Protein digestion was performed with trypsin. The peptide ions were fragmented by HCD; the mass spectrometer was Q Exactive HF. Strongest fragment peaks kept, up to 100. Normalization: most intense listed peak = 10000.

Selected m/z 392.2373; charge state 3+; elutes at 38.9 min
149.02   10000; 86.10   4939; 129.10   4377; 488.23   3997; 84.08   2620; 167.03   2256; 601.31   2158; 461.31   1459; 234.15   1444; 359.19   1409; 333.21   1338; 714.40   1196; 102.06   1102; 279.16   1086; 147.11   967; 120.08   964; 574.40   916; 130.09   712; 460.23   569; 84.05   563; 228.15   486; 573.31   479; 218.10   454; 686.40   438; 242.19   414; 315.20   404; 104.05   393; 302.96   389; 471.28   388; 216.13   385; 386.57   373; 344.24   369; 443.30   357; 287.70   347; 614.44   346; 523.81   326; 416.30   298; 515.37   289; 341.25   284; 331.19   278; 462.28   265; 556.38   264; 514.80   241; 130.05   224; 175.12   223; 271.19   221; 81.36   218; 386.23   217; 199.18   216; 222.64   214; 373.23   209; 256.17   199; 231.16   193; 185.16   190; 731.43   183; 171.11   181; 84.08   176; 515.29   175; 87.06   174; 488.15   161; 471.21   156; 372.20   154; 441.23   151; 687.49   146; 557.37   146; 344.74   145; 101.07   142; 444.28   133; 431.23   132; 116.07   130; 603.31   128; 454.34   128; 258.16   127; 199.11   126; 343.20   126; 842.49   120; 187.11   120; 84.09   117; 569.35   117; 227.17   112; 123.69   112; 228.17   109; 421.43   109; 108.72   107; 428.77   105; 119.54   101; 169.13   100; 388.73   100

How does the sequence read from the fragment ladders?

Precursor m/z = 392.2373, charge = 3+, neutral mass = 1173.690 Da.

y series (read from the C-terminus; start 19.018, water plus a proton):
y1 147.11: +128.09 = K
y2 234.15: +87.04 = S
y3 333.21: +99.06 = V
y4 461.31: +128.10 = K
y5 574.40: +113.09 = L/I
Remainder from the last y ion to MH+: 600.30 = a stretch of undetermined residues

The b series goes from the N-terminus, and its starting value is a proton (1.007):
b2 228.15: +227.14 = a gap consistent with A + R, or L/I + N, or Q + V
b3 359.19: +131.04 = M
b4 488.23: +129.04 = E
b5 601.31: +113.08 = L/I
b6 714.40: +113.09 = L/I
b7 842.49: +128.09 = K
From the last b ion to the whole peptide (MH+ - H2O): 314.20 = a stretch of undetermined residues

From these steps alone: {227.14}MELLKVSK. Leu and Ile weigh the same, so both are written L.

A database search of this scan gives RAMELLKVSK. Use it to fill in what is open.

RA accounts for the 227.14 gap (calc. 227.138).
Whole peptide: calculated 1173.690 Da, measured 1173.690.

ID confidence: near certain, 99%
Identified fragments:
| m/z | ion |
|---|---|
| 147.11 | y1 |
| 234.15 | y2 |
| 333.21 | y3 |
| 461.31 | y4 |
| 231.16 | y4^2 |
| 574.40 | y5 |
| 287.70 | y5^2 |
| 344.24 | y6^2 |
| 228.15 | b2 |
| 359.19 | b3 |
| 488.23 | b4 |
| 601.31 | b5 |
| 714.40 | b6 |
| 842.49 | b7 |
| 471.28 | b8^2 |
| 514.80 | b9^2 |
| 129.10 | y1-H2O |
| 130.09 | y1-NH3 |
| 216.13 | y2-H2O |
| 315.20 | y3-H2O |
| 443.30 | y4-H2O |
| 444.28 | y4-NH3 |
| 222.64 | y4-NH3^2 |
| 556.38 | y5-H2O |
| 557.37 | y5-NH3 |
| 462.28 | b8-H2O^2 |
| 331.19 | a3 |
| 460.23 | a4 |
| 386.23 | precursor-H2O^3 |
| 386.57 | precursor-NH3^3 |
| 187.11 | int(VS) |
| 199.18 | int(LL-CO) |
| 227.17 | int(LL) |
| 228.17 | int(KV) |
| 242.19 | int(LK) |
| 341.25 | int(LKV) |
| 84.05 | Imm-E-H2O |
| 84.08 | Imm-K-NH3 |
| 86.10 | Imm-L/I |
| 102.06 | Imm-E |
| 104.05 | Imm-M |